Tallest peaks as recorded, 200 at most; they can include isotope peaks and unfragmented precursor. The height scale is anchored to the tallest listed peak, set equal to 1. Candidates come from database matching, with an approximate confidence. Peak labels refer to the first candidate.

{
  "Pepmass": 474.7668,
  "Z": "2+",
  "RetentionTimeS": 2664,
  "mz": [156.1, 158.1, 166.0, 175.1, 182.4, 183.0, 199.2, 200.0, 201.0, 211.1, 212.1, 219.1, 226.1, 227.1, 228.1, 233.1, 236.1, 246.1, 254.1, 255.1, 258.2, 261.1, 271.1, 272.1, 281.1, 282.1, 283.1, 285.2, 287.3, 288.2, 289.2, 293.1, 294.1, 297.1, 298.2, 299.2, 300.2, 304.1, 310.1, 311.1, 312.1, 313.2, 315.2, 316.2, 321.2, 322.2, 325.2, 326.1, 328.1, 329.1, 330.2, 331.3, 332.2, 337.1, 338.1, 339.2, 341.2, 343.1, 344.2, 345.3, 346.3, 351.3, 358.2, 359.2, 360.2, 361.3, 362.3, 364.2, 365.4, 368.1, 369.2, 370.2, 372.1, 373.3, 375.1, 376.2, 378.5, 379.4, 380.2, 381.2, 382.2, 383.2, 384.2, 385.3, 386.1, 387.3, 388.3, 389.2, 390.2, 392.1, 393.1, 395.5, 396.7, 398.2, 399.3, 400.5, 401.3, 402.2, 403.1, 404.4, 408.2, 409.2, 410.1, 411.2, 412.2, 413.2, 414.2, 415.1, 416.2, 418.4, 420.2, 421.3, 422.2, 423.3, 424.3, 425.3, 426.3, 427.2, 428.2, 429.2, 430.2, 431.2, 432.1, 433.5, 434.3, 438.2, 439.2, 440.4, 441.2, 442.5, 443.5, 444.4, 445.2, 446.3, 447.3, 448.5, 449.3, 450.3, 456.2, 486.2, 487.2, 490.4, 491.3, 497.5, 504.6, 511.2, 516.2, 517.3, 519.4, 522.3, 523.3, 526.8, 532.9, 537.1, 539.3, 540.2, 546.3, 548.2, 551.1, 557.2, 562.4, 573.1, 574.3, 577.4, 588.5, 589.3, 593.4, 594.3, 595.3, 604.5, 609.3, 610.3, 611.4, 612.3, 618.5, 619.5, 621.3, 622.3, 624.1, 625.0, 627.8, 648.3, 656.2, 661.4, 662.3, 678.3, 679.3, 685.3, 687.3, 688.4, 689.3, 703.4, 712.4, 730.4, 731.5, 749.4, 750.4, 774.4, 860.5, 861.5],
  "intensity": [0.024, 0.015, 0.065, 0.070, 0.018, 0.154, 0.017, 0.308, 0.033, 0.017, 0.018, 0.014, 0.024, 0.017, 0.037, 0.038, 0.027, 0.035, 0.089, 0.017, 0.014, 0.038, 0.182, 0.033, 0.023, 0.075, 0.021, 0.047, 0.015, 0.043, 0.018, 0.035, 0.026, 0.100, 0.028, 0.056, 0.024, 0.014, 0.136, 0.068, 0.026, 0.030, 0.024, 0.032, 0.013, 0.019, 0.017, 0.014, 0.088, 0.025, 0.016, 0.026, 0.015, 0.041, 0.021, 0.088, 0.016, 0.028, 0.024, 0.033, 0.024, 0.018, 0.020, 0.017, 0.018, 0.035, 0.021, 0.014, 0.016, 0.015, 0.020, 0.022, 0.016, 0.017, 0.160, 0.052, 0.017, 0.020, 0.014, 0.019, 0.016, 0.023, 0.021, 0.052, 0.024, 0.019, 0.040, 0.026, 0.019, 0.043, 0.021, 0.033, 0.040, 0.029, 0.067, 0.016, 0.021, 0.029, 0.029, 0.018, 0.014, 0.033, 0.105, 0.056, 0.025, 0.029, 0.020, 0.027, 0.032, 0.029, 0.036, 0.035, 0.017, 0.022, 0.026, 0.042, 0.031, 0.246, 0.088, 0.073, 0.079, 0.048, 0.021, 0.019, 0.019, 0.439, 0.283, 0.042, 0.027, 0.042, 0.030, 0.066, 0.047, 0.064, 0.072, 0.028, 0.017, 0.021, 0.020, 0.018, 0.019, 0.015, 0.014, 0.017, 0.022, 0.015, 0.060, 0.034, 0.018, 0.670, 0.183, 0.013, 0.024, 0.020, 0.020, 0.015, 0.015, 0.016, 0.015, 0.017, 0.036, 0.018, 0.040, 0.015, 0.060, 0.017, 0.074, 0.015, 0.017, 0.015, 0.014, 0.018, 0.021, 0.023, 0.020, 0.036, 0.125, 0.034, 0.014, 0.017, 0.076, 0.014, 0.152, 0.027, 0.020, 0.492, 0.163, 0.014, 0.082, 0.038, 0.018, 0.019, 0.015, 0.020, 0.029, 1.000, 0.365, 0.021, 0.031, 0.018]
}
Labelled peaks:
y1: 175.1
b2-NH3: 183.0
b2: 200.0
b3-NH3: 254.1
b3: 271.1
y2: 288.2
b4-H2O: 310.1
b4: 328.1
y3: 375.1
y3 isotope: 376.2
b5-H2O: 409.2
b5-NH3: 410.1
b5: 427.2
b5 isotope: 428.2
y4: 522.3
y4 isotope: 523.3
b6: 574.3
y5: 621.3
y5 isotope: 622.3
y6: 678.3
y6 isotope: 679.3
y7: 749.4
y7 isotope: 750.4
b8: 774.4
Peptide matches:
1. AQAGVFSLR (confidence 0.99)
Modified residues: none
Chemical formula: C42H69N13O12
Precursor error: +0.2 ppm
Intensity explained: 46%
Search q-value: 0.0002
Order taken from the database: A1-Q2

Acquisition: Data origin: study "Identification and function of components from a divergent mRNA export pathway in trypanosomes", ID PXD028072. The sample comes from Trypanosoma cruzi Dm28c. Recorded for this sample: strain: Dm28c; genotype: wild type. Digestion: trypsin. Mass spectrometer: LTQ Orbitrap XL ETD. Low-resolution MS/MS; allow 0.5 m/z on fragment masses.